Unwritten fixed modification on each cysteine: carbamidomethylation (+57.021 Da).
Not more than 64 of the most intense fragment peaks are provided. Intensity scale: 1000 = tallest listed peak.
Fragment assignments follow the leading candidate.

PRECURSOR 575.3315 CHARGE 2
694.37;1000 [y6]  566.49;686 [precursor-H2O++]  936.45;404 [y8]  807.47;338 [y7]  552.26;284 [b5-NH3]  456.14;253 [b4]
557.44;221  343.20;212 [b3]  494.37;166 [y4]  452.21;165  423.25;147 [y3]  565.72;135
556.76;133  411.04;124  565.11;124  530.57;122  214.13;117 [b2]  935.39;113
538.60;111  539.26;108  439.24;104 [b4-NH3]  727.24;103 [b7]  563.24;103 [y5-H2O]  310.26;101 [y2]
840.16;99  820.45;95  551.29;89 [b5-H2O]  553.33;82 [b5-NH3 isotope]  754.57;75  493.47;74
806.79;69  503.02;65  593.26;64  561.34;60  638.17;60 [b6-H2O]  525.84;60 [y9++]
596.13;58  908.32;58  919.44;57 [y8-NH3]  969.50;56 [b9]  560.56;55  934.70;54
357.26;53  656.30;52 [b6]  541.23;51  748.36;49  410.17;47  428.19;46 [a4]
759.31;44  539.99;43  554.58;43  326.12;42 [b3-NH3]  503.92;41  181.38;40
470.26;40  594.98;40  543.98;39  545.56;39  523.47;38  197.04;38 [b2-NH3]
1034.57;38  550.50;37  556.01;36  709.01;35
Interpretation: VNEILSALER[+6.0201] (99%)
Formula: C43[13C]6H86N14O17 | Error: -1.1 ppm | Cleavages seen: 8 of 9 | Protein: EMILIN-1 (Emilin1, Q99K41) | Position in protein: 494-503 | Species: Mus musculus

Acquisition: The origin of the sample is Mus musculus. Digestion of the proteins employed trypsin. Analysis was carried out on LTQ Orbitrap. Fragment masses are of low resolution, good to about 0.5 m/z.